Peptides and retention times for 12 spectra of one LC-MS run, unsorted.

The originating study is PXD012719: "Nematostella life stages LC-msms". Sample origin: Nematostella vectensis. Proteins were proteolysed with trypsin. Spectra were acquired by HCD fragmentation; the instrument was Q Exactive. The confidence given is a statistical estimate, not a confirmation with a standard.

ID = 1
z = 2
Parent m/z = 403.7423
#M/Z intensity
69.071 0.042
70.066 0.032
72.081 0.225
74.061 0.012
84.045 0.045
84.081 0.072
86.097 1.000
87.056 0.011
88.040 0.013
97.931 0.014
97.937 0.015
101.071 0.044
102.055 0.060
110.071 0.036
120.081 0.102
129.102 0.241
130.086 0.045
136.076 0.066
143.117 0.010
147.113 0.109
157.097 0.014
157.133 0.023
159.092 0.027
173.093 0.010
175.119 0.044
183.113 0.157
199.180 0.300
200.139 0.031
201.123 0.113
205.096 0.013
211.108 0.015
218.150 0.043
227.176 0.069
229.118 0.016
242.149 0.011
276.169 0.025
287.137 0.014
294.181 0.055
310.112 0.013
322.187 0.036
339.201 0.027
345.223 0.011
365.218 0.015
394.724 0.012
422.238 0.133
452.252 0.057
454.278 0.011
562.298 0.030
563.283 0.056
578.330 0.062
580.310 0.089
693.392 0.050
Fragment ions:
  147.113 y1
  294.181 y2
  365.218 y3
  452.252 y4
  580.310 y5
  693.392 y6
  227.176 b2
  129.102 y1-H2O
  130.086 y1-NH3
  276.169 y2-H2O
  562.298 y5-H2O
  563.283 y5-NH3
  199.180 a2
  242.149 internal LQ
  287.137 internal QSA
  84.045 imm Q-NH3
  84.081 imm K-NH3
  86.097 imm L/I
  101.071 imm Q
  120.081 imm F
Plausible peptides:
  ILQSAFK (confident)
RT (min): 53.3

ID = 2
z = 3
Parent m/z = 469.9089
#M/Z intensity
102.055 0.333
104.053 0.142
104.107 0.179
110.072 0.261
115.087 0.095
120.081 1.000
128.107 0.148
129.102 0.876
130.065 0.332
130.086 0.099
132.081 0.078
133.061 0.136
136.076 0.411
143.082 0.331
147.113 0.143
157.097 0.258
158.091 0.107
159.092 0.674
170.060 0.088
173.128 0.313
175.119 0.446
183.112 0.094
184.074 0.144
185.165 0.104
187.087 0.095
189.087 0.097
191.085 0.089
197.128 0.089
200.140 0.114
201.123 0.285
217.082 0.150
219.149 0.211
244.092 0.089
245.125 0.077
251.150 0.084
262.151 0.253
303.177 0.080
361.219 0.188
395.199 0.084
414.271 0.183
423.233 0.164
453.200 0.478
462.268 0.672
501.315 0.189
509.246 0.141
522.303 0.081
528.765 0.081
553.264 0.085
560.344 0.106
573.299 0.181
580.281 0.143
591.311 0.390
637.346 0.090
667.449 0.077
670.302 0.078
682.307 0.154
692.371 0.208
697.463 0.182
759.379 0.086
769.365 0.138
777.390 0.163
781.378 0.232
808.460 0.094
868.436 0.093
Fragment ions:
  175.119 y1
  262.151 y2
  361.219 y3
  462.268 y4
  591.311 y5
  777.390 y6
  201.123 b2
  158.091 y1-NH3
  245.125 y2-NH3
  573.299 y5-H2O
  759.379 y6-H2O
  183.112 b2-H2O
  173.128 a2
  102.055 imm E
  159.092 imm W
Plausible peptides:
  VTSELTWETVSR (confident)
RT (min): 79.9

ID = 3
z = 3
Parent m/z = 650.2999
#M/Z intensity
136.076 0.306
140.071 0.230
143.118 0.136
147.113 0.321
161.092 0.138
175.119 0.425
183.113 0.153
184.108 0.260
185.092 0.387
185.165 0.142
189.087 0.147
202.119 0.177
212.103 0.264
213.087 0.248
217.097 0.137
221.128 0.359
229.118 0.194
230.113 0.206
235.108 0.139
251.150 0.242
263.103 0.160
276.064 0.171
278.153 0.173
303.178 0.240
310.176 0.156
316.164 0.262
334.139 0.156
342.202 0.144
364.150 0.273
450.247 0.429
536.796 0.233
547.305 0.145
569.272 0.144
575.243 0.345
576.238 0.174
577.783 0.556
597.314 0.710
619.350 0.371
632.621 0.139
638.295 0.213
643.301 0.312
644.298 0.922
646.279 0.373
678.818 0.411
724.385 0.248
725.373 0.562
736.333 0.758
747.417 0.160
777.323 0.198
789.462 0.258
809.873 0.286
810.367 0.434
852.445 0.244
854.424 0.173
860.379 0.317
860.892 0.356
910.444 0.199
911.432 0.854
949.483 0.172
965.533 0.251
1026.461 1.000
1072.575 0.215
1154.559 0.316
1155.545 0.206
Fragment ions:
  175.119 y1
  303.178 y2
  450.247 y3
  597.314 y4
  725.373 y5
  854.424 y6
  911.432 y7
  1026.461 y8
  1154.559 y9
  577.783 y9(2+)
  643.301 y10(2+)
  678.818 y11(2+)
  736.333 y12(2+)
  809.873 y13(2+)
  860.379 y14(2+)
  230.113 b2
  569.272 y9-NH3(2+)
  212.103 b2-H2O
  213.087 b2-NH3
  575.243 b5-H2O
  576.238 b5-NH3
  646.279 b6-H2O
  777.323 b7-H2O
  202.119 a2
  644.298 prec-H2O(3+)
  235.108 internal FD-CO
  263.103 internal FD
  334.139 internal FDA
  364.150 internal TFD
Plausible peptides:
  QTTFDAMKDGEQFFQR (confident)
RT (min): 93.8

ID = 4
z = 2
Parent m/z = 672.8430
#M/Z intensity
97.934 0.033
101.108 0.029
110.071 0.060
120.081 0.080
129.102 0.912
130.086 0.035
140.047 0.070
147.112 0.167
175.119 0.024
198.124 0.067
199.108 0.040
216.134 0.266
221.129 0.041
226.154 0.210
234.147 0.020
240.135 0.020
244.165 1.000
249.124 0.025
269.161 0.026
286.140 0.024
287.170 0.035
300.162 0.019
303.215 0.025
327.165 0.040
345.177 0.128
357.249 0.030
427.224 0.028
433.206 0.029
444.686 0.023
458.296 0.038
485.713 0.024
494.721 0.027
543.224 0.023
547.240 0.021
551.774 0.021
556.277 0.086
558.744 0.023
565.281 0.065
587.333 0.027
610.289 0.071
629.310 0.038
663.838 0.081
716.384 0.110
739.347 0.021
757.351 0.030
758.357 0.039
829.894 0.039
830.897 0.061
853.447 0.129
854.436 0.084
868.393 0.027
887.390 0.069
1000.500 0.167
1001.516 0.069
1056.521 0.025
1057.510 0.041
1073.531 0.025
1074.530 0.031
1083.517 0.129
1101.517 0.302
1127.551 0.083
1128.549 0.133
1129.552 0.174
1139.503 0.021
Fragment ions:
  147.112 y1
  244.165 y2
  357.249 y3
  458.296 y4
  587.333 y5
  716.384 y6
  853.447 y7
  427.224 y7(2+)
  1000.500 y8
  1129.552 y9
  565.281 y9(2+)
  216.134 b2
  345.177 b3
  629.310 b5
  758.357 b6
  887.390 b7
  494.721 b8(2+)
  1101.517 b9
  129.102 y1-H2O
  130.086 y1-NH3
  226.154 y2-H2O
  556.277 y9-H2O(2+)
  198.124 b2-H2O
  199.108 b2-NH3
  327.165 b3-H2O
  485.713 b8-H2O(2+)
  1083.517 b9-H2O
  1073.531 a9
  663.838 prec-H2O(2+)
  543.224 internal EFHE
  101.108 imm K
  110.071 imm H
  120.081 imm F
  1074.530 a9 isotope
Plausible peptides:
  SKEFHEETLPK (confident)
RT (min): 47.5

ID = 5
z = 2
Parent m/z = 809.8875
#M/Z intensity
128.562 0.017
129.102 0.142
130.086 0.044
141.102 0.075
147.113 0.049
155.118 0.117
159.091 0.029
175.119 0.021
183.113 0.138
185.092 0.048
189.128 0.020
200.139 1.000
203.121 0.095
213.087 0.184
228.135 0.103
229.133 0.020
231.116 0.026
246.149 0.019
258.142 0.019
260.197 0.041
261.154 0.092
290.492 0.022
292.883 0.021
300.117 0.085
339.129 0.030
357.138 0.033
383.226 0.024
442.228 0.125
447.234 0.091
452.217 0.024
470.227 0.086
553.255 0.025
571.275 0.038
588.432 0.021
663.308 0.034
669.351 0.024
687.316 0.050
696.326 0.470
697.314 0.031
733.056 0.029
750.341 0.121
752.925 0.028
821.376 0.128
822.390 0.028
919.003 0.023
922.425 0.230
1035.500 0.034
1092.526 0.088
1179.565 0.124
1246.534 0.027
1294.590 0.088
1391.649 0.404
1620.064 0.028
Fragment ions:
  147.113 y1
  261.154 y2
  447.234 y3
  663.308 y5
  750.341 y6
  821.376 y7
  922.425 y8
  1035.500 y9
  1092.526 y10
  1179.565 y11
  1294.590 y12
  1391.649 y13
  696.326 y13(2+)
  228.135 b2
  129.102 y1-H2O
  130.086 y1-NH3
  687.316 y13-H2O(2+)
  200.139 a2
  185.092 internal PD-CO
  213.087 internal PD
  258.142 internal SGL
  300.117 internal PDS
  357.138 internal PDSG
  470.227 internal PDSGL
  571.275 internal PDSGLT
  159.091 imm W
Plausible peptides:
  NIPDSGLTASSEWNK (confident)
RT (min): 76.9

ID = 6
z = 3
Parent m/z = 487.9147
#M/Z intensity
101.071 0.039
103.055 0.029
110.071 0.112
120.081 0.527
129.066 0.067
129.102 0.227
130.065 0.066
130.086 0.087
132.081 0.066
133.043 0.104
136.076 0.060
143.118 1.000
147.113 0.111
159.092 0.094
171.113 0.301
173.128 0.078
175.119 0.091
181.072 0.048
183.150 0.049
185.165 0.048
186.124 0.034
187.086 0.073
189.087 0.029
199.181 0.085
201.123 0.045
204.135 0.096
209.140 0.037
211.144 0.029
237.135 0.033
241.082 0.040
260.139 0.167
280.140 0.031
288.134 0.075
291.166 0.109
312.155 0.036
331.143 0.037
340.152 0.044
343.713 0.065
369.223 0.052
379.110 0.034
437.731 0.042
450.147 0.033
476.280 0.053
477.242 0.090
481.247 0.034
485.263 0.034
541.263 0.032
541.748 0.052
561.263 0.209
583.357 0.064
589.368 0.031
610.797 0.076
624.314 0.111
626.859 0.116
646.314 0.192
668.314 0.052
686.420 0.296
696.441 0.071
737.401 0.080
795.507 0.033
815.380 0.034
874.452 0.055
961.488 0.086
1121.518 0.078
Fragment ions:
  147.113 y1
  204.135 y2
  291.166 y3
  477.242 y4
  624.314 y5
  737.401 y6
  874.452 y7
  437.731 y7(2+)
  961.488 y8
  481.247 y8(2+)
  1121.518 y9
  561.263 y9(2+)
  610.797 y10(2+)
  646.314 y11(2+)
  171.113 b2
  129.102 y1-H2O
  130.086 y1-NH3
  186.124 y2-H2O
  143.118 a2
  331.143 internal AVC(+57.02)
  110.071 imm H
  120.081 imm F
  133.043 imm C(cam)
  159.092 imm W
Plausible peptides:
  AVAVC(+57.02)SHLFWSGK (confident)
RT (min): 76.1

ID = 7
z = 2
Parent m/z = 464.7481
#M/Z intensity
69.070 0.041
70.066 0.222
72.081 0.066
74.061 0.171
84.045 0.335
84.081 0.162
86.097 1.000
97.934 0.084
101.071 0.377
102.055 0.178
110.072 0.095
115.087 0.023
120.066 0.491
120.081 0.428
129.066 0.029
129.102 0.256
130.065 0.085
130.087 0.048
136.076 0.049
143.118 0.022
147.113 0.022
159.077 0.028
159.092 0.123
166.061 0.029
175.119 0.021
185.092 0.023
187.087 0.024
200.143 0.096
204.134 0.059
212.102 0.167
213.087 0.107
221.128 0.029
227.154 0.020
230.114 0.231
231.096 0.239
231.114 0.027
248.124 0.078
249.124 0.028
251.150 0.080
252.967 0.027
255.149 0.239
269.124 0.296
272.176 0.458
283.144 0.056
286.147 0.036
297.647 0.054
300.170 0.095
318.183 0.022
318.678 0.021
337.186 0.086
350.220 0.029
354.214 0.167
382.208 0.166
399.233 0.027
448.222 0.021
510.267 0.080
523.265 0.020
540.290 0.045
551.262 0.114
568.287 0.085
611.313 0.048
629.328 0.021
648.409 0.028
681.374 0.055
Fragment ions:
  120.066 y1
  248.124 y2
  629.328 y6
  300.170 b2
  568.287 b5
  681.374 b6
  102.055 y1-H2O
  230.114 y2-H2O
  231.096 y2-NH3
  611.313 y6-H2O
  551.262 b5-NH3
  272.176 a2
  540.290 a5
  212.102 internal PN
  269.124 internal PNG
  382.208 internal LPNG
  510.267 internal PNGIQ
  70.066 imm P
  74.061 imm T
  84.045 imm Q-NH3
  86.097 imm L/I
  101.071 imm Q
  159.092 imm W
Plausible peptides:
  WLPNGIQT (fairly confident)
RT (min): 91.7

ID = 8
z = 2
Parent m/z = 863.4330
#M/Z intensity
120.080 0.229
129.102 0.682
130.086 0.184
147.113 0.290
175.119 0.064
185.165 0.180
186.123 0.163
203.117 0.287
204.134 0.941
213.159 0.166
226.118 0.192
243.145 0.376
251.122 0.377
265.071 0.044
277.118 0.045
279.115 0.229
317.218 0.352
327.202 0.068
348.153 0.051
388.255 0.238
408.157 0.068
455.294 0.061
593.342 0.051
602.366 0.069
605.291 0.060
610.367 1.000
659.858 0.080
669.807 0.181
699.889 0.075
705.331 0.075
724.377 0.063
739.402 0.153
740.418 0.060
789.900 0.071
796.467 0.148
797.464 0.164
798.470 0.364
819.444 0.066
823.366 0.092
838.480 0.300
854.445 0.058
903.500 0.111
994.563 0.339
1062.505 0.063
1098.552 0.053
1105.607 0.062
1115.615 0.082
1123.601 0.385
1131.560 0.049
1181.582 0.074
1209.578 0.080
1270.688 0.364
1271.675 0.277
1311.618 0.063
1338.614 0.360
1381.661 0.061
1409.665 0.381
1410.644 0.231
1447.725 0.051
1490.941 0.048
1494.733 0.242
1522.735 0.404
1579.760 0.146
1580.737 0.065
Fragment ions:
  147.113 y1
  204.134 y2
  317.218 y3
  388.255 y4
  903.500 y9
  659.858 y13(2+)
  724.377 y14(2+)
  789.900 y15(2+)
  279.115 b2
  408.157 b3
  823.366 b7
  1062.505 b10
  1209.578 b11
  605.291 b11(2+)
  1338.614 b12
  669.807 b12(2+)
  1409.665 b13
  705.331 b13(2+)
  1522.735 b14
  1579.760 b15
  129.102 y1-H2O
  130.086 y1-NH3
  186.123 y2-H2O
  251.122 a2
  1181.582 a11
  1381.661 a13
  1494.733 a14
  277.118 internal FE
  348.153 internal AFE
  120.080 imm F
Plausible peptides:
  FMESTARPAAFEALGK (confident)
RT (min): 77.2

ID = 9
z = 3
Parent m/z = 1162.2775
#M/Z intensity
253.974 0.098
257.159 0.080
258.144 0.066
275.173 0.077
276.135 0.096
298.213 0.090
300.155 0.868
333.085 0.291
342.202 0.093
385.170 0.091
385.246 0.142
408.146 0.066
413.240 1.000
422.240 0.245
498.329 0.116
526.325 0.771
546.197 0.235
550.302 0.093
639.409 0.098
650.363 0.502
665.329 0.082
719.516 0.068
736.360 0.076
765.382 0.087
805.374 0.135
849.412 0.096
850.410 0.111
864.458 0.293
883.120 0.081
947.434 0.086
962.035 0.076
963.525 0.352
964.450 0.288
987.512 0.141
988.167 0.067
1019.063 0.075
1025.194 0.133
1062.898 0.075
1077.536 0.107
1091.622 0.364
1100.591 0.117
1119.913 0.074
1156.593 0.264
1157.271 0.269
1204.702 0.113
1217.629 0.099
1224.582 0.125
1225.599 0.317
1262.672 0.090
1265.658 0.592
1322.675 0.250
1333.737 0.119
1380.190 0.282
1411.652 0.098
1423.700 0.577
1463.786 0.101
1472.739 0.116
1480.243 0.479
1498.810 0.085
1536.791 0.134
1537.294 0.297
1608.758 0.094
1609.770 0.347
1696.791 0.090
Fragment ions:
  650.363 y6
  765.382 y7
  864.458 y8
  963.525 y9
  1091.622 y10
  1204.702 y11
  1333.737 y12
  1019.063 y18(2+)
  1265.658 y22(2+)
  1322.675 y23(2+)
  1380.190 y24(2+)
  1423.700 y25(2+)
  1480.243 y26(2+)
  1536.791 y27(2+)
  300.155 b3
  413.240 b4
  526.325 b5
  639.409 b6
  385.246 a4
  498.329 a5
  1156.593 prec-NH3(3+)
  342.202 internal DLL
  1537.294 y27(2+) isotope
Plausible peptides:
  ADLLIISDNPHQMDAFKLEEIKVVDTFLGGR (confident)
RT (min): 139.7

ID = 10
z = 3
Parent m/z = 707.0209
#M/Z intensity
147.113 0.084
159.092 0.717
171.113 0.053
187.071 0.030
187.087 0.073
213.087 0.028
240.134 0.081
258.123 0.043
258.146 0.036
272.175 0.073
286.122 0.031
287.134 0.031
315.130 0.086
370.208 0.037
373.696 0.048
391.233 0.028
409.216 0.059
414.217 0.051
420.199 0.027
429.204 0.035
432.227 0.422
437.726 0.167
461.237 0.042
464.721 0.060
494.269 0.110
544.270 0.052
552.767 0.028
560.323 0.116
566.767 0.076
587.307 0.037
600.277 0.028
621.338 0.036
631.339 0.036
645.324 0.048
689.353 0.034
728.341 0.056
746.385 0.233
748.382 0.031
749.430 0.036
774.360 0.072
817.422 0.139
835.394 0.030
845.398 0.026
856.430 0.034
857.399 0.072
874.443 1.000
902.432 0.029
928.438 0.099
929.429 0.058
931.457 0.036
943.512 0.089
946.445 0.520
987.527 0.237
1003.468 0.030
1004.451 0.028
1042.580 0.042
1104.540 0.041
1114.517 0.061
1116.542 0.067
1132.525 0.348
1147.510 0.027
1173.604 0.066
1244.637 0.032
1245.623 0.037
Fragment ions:
  147.113 y1
  432.227 y4
  560.323 y5
  746.385 y7
  373.696 y7(2+)
  817.422 y8
  409.216 y8(2+)
  874.443 y9
  437.726 y9(2+)
  987.527 y10
  494.269 y10(2+)
  1173.604 y11
  587.307 y11(2+)
  1244.637 y12
  931.457 y18(2+)
  258.146 b2
  544.270 b5
  645.324 b6
  774.360 b7
  946.445 b9
  1132.525 b10
  566.767 b10(2+)
  414.217 y4-H2O
  856.430 y9-H2O
  240.134 b2-H2O
  857.399 b8-H2O
  429.204 b8-H2O(2+)
  928.438 b9-H2O
  464.721 b9-H2O(2+)
  1114.517 b10-H2O
  171.113 internal IG
  187.071 internal GE
  258.123 internal AW
  286.122 internal PGM
  287.134 internal SAQ
  315.130 internal GAGE
  159.092 imm W
Plausible peptides:
  KESAQTETAWIGAGEKPGMK (confident)
RT (min): 54.0

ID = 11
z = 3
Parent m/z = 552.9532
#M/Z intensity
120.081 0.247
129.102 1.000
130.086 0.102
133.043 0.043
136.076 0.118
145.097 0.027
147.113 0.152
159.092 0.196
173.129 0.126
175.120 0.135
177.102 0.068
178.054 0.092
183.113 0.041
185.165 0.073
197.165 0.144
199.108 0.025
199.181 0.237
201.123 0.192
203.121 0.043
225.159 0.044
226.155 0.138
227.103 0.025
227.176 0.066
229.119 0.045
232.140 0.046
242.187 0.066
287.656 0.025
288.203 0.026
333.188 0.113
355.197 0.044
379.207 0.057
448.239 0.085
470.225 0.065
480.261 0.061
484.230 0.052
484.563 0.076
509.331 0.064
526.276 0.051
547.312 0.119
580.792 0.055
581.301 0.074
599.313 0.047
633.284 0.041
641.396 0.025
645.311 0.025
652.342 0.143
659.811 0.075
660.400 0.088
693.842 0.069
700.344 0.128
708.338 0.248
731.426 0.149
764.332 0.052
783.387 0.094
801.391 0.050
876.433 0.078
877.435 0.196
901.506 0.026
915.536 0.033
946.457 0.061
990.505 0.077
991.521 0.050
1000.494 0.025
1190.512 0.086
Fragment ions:
  147.113 y1
  480.261 y3
  652.342 y5
  783.387 y6
  946.457 y7
  1190.512 y9
  659.811 y10(2+)
  708.338 y11(2+)
  242.187 b2
  129.102 y1-H2O
  130.086 y1-NH3
  225.159 b2-NH3
  580.792 b10-NH3(2+)
  355.197 internal PKE
  470.225 internal PKED
  633.284 internal PKEDY
  764.332 internal PKEDYM
  120.081 imm F
  136.076 imm Y
  159.092 imm W
Plausible peptides:
  KIPKEDYMATFWK (confident)
RT (min): 78.2

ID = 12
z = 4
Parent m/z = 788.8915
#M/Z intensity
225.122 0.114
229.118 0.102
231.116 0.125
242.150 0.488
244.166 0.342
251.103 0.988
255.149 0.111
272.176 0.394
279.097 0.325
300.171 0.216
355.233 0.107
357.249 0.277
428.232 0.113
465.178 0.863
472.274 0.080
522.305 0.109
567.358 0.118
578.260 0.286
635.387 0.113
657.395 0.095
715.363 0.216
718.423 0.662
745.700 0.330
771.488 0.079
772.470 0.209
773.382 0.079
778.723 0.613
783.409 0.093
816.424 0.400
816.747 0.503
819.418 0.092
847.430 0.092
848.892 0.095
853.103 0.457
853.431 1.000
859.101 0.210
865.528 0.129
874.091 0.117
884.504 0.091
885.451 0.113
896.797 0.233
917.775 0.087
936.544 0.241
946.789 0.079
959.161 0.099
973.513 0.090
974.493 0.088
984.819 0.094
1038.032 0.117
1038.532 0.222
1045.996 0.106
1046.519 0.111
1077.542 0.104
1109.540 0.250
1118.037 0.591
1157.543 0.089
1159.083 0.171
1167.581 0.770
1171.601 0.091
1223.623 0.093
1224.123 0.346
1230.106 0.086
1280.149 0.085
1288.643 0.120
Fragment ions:
  244.166 y2
  357.249 y3
  472.274 y4
  657.395 y6
  973.513 y16(2+)
  1038.032 y17(2+)
  1118.037 y18(2+)
  745.700 y18(3+)
  1167.581 y19(2+)
  778.723 y19(3+)
  1224.123 y20(2+)
  816.424 y20(3+)
  859.101 y21(3+)
  896.797 y22(3+)
  279.097 b2
  465.178 b3
  578.260 b4
  1109.540 y18-NH3(2+)
  1159.083 y19-NH3(2+)
  251.103 a2
  229.118 internal DL
  242.150 internal LQ
  272.176 internal WL-CO
  300.171 internal WL
  355.233 internal LQI
  428.232 internal WLQ
  1038.532 y17(2+) isotope
Plausible peptides:
  DYWLQIVC(+57.02)ENLHQYYKDQVGKDLPK (confident)
RT (min): 125.3